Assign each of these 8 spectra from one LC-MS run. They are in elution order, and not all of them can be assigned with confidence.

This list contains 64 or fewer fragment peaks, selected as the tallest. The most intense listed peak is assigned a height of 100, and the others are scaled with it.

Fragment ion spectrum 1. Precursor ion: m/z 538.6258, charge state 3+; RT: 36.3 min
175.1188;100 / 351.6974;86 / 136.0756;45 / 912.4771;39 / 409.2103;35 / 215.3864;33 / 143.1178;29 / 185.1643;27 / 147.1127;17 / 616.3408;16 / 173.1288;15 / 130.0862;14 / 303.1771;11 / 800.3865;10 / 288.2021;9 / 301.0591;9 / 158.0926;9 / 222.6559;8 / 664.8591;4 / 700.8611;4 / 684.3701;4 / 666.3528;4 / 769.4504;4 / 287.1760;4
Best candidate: REPISTLDEELRR (0.85)
Intensity explained: 59%
Assigned peaks: [(158.0926, "y1-NH3+"), (175.1188, "y1+"), (222.6559, "y3++"), (287.1760, "y4++"), (351.6974, "y5++"), (409.2103, "y6++"), (616.3408, "y10++"), (664.8591, "y11++"), (666.3528, "b6-H2O+"), (684.3701, "b6+"), (800.3865, "y6-NH3+"), (912.4771, "b8+")]

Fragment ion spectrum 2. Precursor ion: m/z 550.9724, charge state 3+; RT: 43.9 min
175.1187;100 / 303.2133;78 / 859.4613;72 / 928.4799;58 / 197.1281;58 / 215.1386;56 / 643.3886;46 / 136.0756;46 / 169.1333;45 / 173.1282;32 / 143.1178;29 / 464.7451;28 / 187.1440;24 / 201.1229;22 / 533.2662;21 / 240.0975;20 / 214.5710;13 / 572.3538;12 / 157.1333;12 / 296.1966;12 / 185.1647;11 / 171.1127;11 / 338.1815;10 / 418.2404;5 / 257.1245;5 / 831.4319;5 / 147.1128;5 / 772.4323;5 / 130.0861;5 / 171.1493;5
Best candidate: QQVPVVAPGQLDDKR as its M+1 isotope (0.99)
Intensity explained: 65%
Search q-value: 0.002
Assigned peaks: [(143.1178, "int VA-CO"), (169.1333, "int VP-CO"), (171.1127, "int VA"), (175.1187, "y1+"), (197.1281, "int VP"), (240.0975, "b2-NH3+"), (257.1245, "b2+"), (296.1966, "int VPV"), (303.2133, "y2+"), (338.1815, "b3-H2O+"), (418.2404, "y3+"), (464.7451, "y8++"), (533.2662, "y4+"), (831.4319, "y7+"), (859.4613, "b9-NH3+"), (928.4799, "y8+")]

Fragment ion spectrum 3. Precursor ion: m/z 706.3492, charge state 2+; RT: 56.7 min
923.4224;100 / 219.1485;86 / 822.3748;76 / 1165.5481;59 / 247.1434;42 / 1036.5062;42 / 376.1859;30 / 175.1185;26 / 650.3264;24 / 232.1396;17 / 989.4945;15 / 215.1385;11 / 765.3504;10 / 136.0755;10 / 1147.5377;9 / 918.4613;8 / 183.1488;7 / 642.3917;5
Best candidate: FVELTGDM[Dioxidation]AAIGR (0.85)
Intensity explained: 92%
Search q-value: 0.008
Assigned peaks: [(175.1185, "y1+"), (215.1385, "int LT"), (219.1485, "a2+"), (232.1396, "y2+"), (247.1434, "b2+"), (376.1859, "b3+"), (650.3264, "y6+"), (765.3504, "y7+"), (822.3748, "y8+"), (923.4224, "y9+"), (1036.5062, "y10+"), (1147.5377, "y11-H2O+"), (1165.5481, "y11+")]

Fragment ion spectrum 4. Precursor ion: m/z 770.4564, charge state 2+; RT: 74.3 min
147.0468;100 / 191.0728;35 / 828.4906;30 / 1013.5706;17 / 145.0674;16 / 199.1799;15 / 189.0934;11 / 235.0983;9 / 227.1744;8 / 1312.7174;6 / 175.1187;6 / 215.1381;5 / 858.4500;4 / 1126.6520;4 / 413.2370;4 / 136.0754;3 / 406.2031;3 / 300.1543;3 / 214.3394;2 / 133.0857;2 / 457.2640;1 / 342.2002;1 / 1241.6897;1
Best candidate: LIADLGQPLLVGSSR as its M+1 isotope (0.50) or LIADLGQPILVGSSR as its M+1 isotope (0.50)
The sequence fits with Ile and with Leu.
Assigned peaks, taking the likeliest candidate: [(175.1187, "y1+"), (199.1799, "a2+"), (227.1744, "b2+"), (300.1543, "int IAD"), (406.2031, "y4+"), (413.2370, "b4+"), (828.4906, "y8+"), (1013.5706, "y10+"), (1126.6520, "y11+"), (1241.6897, "y12+"), (1312.7174, "y13+")]

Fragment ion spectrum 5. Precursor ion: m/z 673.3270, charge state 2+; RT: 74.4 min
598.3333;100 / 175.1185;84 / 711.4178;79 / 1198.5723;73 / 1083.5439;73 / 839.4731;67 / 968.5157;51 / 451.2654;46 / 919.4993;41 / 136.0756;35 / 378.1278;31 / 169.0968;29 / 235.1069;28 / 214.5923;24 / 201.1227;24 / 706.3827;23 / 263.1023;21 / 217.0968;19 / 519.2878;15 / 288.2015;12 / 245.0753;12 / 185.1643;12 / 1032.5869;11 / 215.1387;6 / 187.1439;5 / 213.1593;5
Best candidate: FDDQ[Deamidated]QLFYLR (0.98)
Intensity explained: 77%
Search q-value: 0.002
Assigned peaks: [(136.0756, "immonium Y"), (175.1185, "y1+"), (235.1069, "a2+"), (245.0753, "int DQ[Deamidated]"), (263.1023, "b2+"), (288.2015, "y2+"), (378.1278, "b3+"), (451.2654, "y3+"), (598.3333, "y4+"), (711.4178, "y5+"), (839.4731, "y6+"), (968.5157, "y7+"), (1083.5439, "y8+"), (1198.5723, "y9+")]

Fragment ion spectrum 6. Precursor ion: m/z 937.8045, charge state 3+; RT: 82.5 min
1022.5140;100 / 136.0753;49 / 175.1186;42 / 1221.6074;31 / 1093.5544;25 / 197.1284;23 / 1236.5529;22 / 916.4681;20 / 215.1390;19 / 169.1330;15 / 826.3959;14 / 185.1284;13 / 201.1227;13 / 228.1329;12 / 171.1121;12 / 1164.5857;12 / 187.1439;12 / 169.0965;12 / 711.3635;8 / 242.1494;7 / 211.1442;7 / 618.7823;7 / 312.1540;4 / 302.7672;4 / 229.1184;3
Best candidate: ITVTN[Deamidated]DLDEYAIAGLGAAPVDSYGVGTK (0.90)
Intensity explained: 81%
Assigned peaks: [(136.0753, "immonium Y"), (169.0965, "int AP"), (171.1121, "int GL"), (185.1284, "int AI"), (187.1439, "a2+"), (197.1284, "b2-H2O+"), (201.1227, "int TV"), (215.1390, "b2+"), (228.1329, "int GLG"), (229.1184, "int DL"), (242.1494, "int IAG"), (312.1540, "int PVD"), (711.3635, "y7+"), (826.3959, "y8+"), (1022.5140, "y10+"), (1093.5544, "y11+"), (1164.5857, "y12+"), (1221.6074, "y13+"), (1236.5529, "b11+")]

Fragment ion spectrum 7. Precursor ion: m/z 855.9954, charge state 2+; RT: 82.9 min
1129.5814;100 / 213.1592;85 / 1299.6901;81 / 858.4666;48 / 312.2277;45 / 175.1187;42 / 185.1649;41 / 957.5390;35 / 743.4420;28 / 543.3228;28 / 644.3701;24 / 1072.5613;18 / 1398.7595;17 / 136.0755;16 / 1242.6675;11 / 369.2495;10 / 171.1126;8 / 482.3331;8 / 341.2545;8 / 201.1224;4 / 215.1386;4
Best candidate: LVVVGLGDVDVTPSALR as its M+1 isotope (0.99)
Intensity explained: 95%
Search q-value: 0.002
Assigned peaks: [(171.1126, "int GL"), (175.1187, "y1+"), (185.1649, "a2+"), (201.1224, "int VT"), (213.1592, "b2+"), (312.2277, "b3+"), (369.2495, "int VVGL"), (543.3228, "y5+"), (644.3701, "y6+"), (743.4420, "y7+"), (858.4666, "y8+"), (957.5390, "y9+"), (1072.5613, "y10+"), (1129.5814, "y11+"), (1242.6675, "y12+"), (1299.6901, "y13+"), (1398.7595, "y14+")]

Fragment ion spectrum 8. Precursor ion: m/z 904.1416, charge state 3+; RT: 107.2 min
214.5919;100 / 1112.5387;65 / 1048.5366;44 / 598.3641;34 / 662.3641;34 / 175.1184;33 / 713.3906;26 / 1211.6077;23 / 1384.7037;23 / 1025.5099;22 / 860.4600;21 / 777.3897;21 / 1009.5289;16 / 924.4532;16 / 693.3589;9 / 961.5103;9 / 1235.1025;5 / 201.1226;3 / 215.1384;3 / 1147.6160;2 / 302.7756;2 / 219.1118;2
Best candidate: IEKPQAVENLFDIVSTFDGIM[Oxidation]VAR as its M+2 isotope (0.90)
Intensity explained: 76%
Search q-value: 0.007
Assigned peaks: [(175.1184, "y1+"), (215.1384, "a2+"), (598.3641, "y6-CH4SO+"), (662.3641, "y6+"), (713.3906, "y7-CH4SO+"), (777.3897, "y7+"), (860.4600, "y8-CH4SO+"), (924.4532, "y8+"), (961.5103, "y9-CH4SO+"), (1009.5289, "b9+"), (1025.5099, "y9+"), (1048.5366, "y10-CH4SO+"), (1112.5387, "y10+"), (1211.6077, "y11+"), (1384.7037, "b12+")]

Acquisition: Ancient dental calculus from individuals at archaeological sites in the Eastern Eurasian steppe was analysed by shotgun proteomics to detect dietary milk proteins. The aim was to date the onset of ruminant and horse dairying across about 5000 years. The sample: organism: Homo sapiens (ancient); material: dental calculus; extract: demineralized, SP3 protein extraction. The protease used was trypsin. Acquired on Q Exactive.